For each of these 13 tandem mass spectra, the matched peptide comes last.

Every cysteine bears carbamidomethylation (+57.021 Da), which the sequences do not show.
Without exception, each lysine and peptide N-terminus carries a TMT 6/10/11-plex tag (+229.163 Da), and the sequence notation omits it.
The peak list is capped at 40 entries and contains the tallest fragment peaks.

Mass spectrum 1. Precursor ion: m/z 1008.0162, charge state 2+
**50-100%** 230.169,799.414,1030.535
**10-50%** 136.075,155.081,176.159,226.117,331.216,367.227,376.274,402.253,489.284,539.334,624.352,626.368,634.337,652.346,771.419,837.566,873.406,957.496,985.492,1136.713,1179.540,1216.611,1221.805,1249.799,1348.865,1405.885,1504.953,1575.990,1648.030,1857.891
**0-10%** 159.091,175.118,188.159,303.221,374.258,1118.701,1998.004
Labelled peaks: y1 +K (376.274); y2 +Y (539.334); y3 +S (626.368); y7 (1030.535); y8 +W (1216.611); b1 +T (331.216); b2 +A (402.253); b3 +S (489.284); b4 +Y (652.346); b5 +F (799.414); b6 +W (985.492); y4-H2O (771.419); b4-H2O (634.337); a1 (303.221); a2 (374.258); a4 (624.352); a6 (957.496); internal PG (155.081); imm. Y (136.075); imm. W (159.091); tag ion (230.169)
Likeliest peptide: TASYFWPGSYSYK
Confidence: very high
Competing matches: -
Backbone bonds with an ion: 9 of 12
Protein: Uncharacterized protein (NEMVEDRAFT_v1g78986, A7RES2)

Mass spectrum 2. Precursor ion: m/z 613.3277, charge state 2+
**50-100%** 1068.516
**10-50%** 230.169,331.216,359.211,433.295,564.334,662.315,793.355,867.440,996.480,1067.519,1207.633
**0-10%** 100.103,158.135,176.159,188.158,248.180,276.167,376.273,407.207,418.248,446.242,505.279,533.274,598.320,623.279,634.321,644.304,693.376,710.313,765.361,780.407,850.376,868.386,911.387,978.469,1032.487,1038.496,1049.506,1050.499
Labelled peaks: y1 +K (376.273); y2 +G (433.295); y3 +M (564.334); y4 +E (693.376); y5 +S (780.407); y6 +S (867.440); b1 +E (359.211); b2 +S (446.242); b3 +S (533.274); b4 +E (662.315); b5 +M (793.355); b6 +G (850.376); b4-H2O (644.304); a1 (331.216); a2 (418.248); a3 (505.279); a4 (634.321); a5 (765.361); tag ion (230.169)
Likeliest peptide: ESSEMGK
Confidence: very high
Competing matches: -
Backbone bonds with an ion: 6 of 6

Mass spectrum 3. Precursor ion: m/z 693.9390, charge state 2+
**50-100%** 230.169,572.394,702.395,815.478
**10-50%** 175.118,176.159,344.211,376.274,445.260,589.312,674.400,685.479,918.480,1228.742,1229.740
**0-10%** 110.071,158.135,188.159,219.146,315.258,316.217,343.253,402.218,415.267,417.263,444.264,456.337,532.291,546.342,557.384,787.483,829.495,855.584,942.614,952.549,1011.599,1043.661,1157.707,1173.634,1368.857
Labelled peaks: y1 +K (376.274); y3 +PV (572.394); y4 +L (685.479); y6 +GL (855.584); y7 +S (942.614); y8 +T (1043.661); b1 +N (344.211); b2 +T (445.260); b3 +S (532.291); b4 +G (589.312); b5 +L (702.395); b6 +L (815.478); b8 +PV (1011.599); a1 (316.217); a2 (417.263); a5 (674.400); a6 (787.483); tag ion (230.169)
Likeliest peptide: NTSGLLPVK
Confidence: very high
Competing matches: -
Backbone bonds with an ion: 7 of 8
Protein: Protein kinase domain-containing protein (NEMVEDRAFT_v1g94990, A7RVU0)

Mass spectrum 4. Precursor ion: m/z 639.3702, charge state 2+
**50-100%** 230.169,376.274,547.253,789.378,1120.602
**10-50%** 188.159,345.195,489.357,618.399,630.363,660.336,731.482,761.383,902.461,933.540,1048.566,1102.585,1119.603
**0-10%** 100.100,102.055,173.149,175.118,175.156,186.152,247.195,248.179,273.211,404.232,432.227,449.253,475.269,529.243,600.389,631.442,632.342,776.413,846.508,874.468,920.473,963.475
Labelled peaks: y1 +K (376.274); y2 +I (489.357); y3 +E (618.399); y4 +I (731.482); y5 +D (846.508); y6 +S (933.540); b1 +D (345.195); b2 +S (432.227); b3 +D (547.253); b4 +I (660.336); b5 +E (789.378); b6 +I (902.461); y3-H2O (600.389); b3-H2O (529.243); a2 (404.232); a4 (632.342); a5 (761.383); a6 (874.468); p-H2O++ (630.363); imm. E (102.055); tag ion (230.169)
Likeliest peptide: DSDIEIK
Confidence: very high
Competing matches: -
Backbone bonds with an ion: 6 of 6

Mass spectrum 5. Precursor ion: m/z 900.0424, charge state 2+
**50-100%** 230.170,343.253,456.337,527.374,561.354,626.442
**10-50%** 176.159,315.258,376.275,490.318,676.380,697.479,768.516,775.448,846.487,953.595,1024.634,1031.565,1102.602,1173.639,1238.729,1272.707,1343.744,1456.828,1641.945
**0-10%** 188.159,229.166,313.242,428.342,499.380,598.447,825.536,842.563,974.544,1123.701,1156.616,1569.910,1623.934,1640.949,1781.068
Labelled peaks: y1 +K (376.275); y2 +N (490.318); y3 +A (561.354); y4 +D (676.380); y5 +V (775.448); y6 +A (846.487); y7 +Q (974.544); y8 +G (1031.565); y9 +A (1102.602); y10 +A (1173.639); y11 +V (1272.707); y12 +A (1343.744); y13 +I (1456.828); b1 +I (343.253); b2 +I (456.337); b3 +A (527.374); b4 +V (626.442); b5 +A (697.479); b6 +A (768.516); b7 +G (825.536); b8 +Q (953.595); b9 +A (1024.634); b10 +V (1123.701); b11 +D (1238.729); y10-NH3 (1156.616); a1 (315.258); a2 (428.342); a3 (499.380); a4 (598.447); tag ion (230.170)
Likeliest peptide: IIAVAAGQAVDANK
Confidence: very high
Competing matches: -
Backbone bonds with an ion: 13 of 13
Protein: VWFA domain-containing protein (NEMVEDRAFT_v1g207953, A7S7E3)

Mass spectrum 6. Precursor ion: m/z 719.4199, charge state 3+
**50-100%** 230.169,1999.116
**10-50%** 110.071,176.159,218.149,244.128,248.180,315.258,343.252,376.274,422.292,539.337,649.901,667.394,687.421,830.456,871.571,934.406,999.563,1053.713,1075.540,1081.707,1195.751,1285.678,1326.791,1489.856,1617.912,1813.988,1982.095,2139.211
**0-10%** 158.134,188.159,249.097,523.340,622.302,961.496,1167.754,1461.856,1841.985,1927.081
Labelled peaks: y1 +K (376.274); y2 +Y (539.337); y3 +Q (667.394); y4 +Y (830.456); y5 +M (961.496); y6 +N (1075.540); y8 +PL (1285.678); y11 +GNK (1813.988); b1 +I (343.252); b4 +GNK (871.571); b6 +PL (1081.707); b7 +N (1195.751); b8 +M (1326.791); b9 +Y (1489.856); b10 +Q (1617.912); a1 (315.258); a6 (1053.713); a7 (1167.754); a9 (1461.856); tag ion (230.169)
Likeliest peptide: IGNKPLNMYQYK
Confidence: very high
Competing matches: -
Backbone bonds with an ion: 8 of 11
Protein: Choline/carnitine acyltransferase domain-containing protein (NEMVEDRAFT_v1g95805, A7RW65)

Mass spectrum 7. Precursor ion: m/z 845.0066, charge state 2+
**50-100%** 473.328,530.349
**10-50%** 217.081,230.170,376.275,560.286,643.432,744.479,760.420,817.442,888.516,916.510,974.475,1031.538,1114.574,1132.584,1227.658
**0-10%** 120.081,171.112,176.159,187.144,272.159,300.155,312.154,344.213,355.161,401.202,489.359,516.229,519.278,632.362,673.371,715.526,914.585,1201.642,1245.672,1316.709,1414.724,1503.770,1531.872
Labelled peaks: y1 +K (376.275); y2 +L (489.359); y4 +IL (715.526); b1 +N (344.213); b3 +SE (560.286); b4 +L (673.371); b6 +WD (974.475); tag ion (230.170)
Likeliest peptide: NSELWDILLK
Confidence: high
Competing matches: -
Backbone bonds with an ion: 6 of 9
Protein: DED domain-containing protein (NEMVEDRAFT_v1g218706, A7SWS8)

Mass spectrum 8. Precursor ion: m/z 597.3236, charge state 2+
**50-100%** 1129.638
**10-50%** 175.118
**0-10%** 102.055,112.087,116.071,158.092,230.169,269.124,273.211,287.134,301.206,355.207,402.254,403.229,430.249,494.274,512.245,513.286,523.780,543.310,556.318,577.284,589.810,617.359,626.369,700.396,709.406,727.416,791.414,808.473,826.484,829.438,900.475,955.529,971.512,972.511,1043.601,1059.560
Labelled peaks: y1 +R (175.118); y3 +VE (403.229); y5 +LT (617.359); b1 +A (301.206); b2 +E (430.249); b3 +M[+15.9949] (577.284); b5 +LT (791.414); y1-NH3 (158.092); y2-NH3 (287.134); y6-CH4SO (700.396); y7-CH4SO (829.438); b3-CH4SO (513.286); b4-CH4SO (626.369); b5-CH4SO (727.416); b6-CH4SO (826.484); b7-CH4SO (955.529); a1 (273.211); a2 (402.254); imm. E (102.055); imm. R-NH3 (112.087); tag ion (230.169)
Likeliest peptide: AEM[+15.9949]LTVER
Confidence: very high
Competing matches: -
Backbone bonds with an ion: 5 of 7
Protein: Large ribosomal subunit protein uL4 C-terminal domain-containing protein (NEMVEDRAFT_v1g237610, A7SZ61)

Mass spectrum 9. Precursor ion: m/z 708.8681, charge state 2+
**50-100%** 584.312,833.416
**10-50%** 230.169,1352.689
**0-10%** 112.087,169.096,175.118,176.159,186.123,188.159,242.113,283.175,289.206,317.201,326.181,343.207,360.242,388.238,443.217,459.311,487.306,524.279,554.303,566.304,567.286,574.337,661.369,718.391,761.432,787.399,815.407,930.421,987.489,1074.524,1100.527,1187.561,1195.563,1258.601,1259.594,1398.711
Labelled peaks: y1 +R (175.118); y3 +PA (343.207); y6 +PGS (584.312); y10 (930.421); y12 +AV (1100.527); b1 +S (317.201); b2 +A (388.238); b3 +V (487.306); b4 +S (574.337); b5 +S (661.369); b6 +G (718.391); b7 +D (833.416); b9 +PG (987.489); b10 +S (1074.524); y3-NH3 (326.181); y6-H2O (566.304); y6-NH3 (567.286); b7-H2O (815.407); a1 (289.206); a2 (360.242); a3 (459.311); internal PA (169.096); internal PGS (242.113); imm. R-NH3 (112.087); tag ion (230.169)
Likeliest peptide: SAVSSGDPGSPAR
Confidence: very high
Competing matches: -
Backbone bonds with an ion: 10 of 12

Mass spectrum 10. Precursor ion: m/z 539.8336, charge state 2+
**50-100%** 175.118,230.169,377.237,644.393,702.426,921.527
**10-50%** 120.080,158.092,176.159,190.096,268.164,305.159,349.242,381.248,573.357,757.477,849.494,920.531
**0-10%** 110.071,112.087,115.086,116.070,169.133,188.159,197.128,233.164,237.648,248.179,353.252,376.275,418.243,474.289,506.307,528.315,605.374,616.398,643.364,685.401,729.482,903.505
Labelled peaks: y1 +R (175.118); y4 +ALF (506.307); y5 +V (605.374); y6 +P (702.426); b1 +F (377.237); b2 +P (474.289); b3 +V (573.357); b4 +A (644.393); b5 +L (757.477); y1-NH3 (158.092); y2-NH3 (305.159); y3-NH3 (418.243); y6-NH3 (685.401); a1 (349.242); a4 (616.398); a5 (729.482); internal PV-CO (169.133); internal PV (197.128); internal PVA (268.164); internal PVAL (381.248); internal PVALF (528.315); imm. R-NH3 (112.087); imm. F (120.080); tag ion (230.169)
Likeliest peptide: FPVALFR
Confidence: very high
Competing matches: -
Backbone bonds with an ion: 6 of 6
Protein: Uncharacterized protein (NEMVEDRAFT_v1g223449, A7T7M9)

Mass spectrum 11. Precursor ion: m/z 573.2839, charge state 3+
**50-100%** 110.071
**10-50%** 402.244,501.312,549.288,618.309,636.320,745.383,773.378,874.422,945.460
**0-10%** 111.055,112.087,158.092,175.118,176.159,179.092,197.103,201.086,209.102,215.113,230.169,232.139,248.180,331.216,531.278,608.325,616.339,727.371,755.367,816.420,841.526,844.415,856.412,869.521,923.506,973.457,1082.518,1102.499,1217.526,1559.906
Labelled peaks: y1 +R (175.118); y2 +G (232.139); y4 +GI (402.244); y5 +V (501.312); y6 +D (616.339); y7 +E (745.383); y8 +E (874.422); y9 +A (945.460); y10 +H (1082.518); b1 +T (331.216); b3 +MS (549.288); b4 +S (636.320); b5 +H (773.378); b6 +A (844.415); b7 +E (973.457); b8 +E (1102.499); b9 +D (1217.526); y1-NH3 (158.092); y2-NH3 (215.113); y7-H2O (727.371); y8-H2O (856.412); b3-H2O (531.278); b4-H2O (618.309); b5-H2O (755.367); a4 (608.325); a6 (816.420); internal AE (201.086); internal HA (209.102); imm. H (110.071); imm. R-NH3 (112.087); tag ion (230.169)
Likeliest peptide: TMSSHAEEDVGIGR
Confidence: very high
Competing matches: -
Backbone bonds with an ion: 11 of 13
Protein: COP9 signalosome complex subunit 3 (NEMVEDRAFT_v1g208153, A7S7W5)

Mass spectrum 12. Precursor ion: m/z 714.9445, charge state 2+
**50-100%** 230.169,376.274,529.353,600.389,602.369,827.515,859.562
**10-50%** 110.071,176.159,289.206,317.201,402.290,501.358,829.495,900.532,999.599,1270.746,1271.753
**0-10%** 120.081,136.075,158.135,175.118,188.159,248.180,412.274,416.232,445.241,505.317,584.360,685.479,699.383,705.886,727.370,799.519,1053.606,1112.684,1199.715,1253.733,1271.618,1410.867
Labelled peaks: y1 +K (376.274); y2 +E (505.317); y3 +P (602.369); y5 +LN (829.495); y6 +A (900.532); y7 +V (999.599); y8 +L (1112.684); b1 +S (317.201); b3 +LV (529.353); b4 +A (600.389); b6 +LN (827.515); b8 +PE (1053.606); y3-H2O (584.360); y4-NH3 (699.383); b2-H2O (412.274); a1 (289.206); a2 (402.290); a3 (501.358); a6 (799.519); tag ion (230.169)
Likeliest peptide: SLVALNPEK
Confidence: very high
Competing matches: -
Backbone bonds with an ion: 7 of 8
Protein: NADH-cytochrome b5 reductase (NEMVEDRAFT_v1g167869, A7S8X8)

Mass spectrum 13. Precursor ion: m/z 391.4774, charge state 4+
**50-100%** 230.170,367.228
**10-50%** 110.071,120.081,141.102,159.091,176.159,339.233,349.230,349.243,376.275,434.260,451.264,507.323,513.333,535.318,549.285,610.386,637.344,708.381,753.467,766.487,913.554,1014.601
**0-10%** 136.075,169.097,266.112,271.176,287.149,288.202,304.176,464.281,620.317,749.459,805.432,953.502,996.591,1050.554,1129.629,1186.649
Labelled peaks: y1 +K (376.275); y2 +H (513.333); y3 +P (610.386); y4 +R (766.487); y5 +F (913.554); y6 +T (1014.601); y7 +D (1129.629); y8 +G (1186.649); b2 +FG (434.260); b3 +D (549.285); b6 +TFR (953.502); b7 +P (1050.554); y4-NH3 (749.459); y6-H2O (996.591); a1 (349.243); internal FR (304.176); imm. H (110.071); imm. F (120.081); tag ion (230.170)
Likeliest peptide: FGDTFRPHK
Confidence: very high
Competing matches: -
Backbone bonds with an ion: 8 of 8
Protein: Uncharacterized protein (NEMVEDRAFT_v1g98166, A7RYU9)

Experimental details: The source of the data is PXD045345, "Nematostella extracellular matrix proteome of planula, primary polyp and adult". Organism of origin: Nematostella vectensis. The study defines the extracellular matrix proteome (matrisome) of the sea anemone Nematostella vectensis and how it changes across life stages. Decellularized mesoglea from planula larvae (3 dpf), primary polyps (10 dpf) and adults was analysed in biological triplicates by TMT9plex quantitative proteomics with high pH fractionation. Enzyme used for proteolysis: trypsin. The mass spectrometer used for acquisition was Q Exactive.